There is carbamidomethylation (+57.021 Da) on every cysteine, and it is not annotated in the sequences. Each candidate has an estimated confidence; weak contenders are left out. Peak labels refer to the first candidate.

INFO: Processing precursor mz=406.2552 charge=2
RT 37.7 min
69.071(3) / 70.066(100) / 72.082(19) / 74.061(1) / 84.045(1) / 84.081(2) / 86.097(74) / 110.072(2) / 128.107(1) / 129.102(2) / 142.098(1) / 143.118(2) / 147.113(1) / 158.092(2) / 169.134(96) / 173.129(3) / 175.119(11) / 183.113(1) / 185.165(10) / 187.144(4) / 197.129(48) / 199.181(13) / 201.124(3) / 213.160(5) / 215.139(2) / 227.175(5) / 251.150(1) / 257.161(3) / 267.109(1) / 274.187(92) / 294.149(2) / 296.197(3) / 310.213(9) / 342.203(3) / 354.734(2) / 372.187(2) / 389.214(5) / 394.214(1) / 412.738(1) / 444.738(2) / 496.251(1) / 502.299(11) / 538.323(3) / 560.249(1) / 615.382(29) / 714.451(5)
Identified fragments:
  175.119 y1
  274.187 y2
  389.214 y3
  502.299 y4
  615.382 y5
  714.451 y6
  197.129 b2
  310.213 b3
  538.323 b5
  158.092 y1-NH3
  257.161 y2-NH3
  372.187 y3-NH3
  169.134 a2
  185.165 VL-CO internal
  199.181 LL-CO internal
  213.160 VL internal
  227.175 LL internal
  342.203 LLD internal
  70.066 Imm-P
  72.082 Imm-V
  86.097 Imm-L/I
Suggested sequence: PVLLDVR, probability 99%
Chemical formula: C37H66N10O10
Theoretical neutral mass: 810.4963 Da
Mass error: -0.6 ppm
Explained intensity: 92%
Backbone bonds with an ion: 6 of 6
Species: Cupriavidus necator

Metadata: Species: Cupriavidus necator H16. Sample details: strain: H16 (DSM 428); genome: GCA_000009285.2; material: whole cells; setting: chemostat steady state; medium: minimal medium, ammonium limitation (fructose carbon source); dilution rate: 0.25 per hour. Proteins were cut into peptides with trypsin. MS/MS on Q Exactive HF, fragmentation by HCD.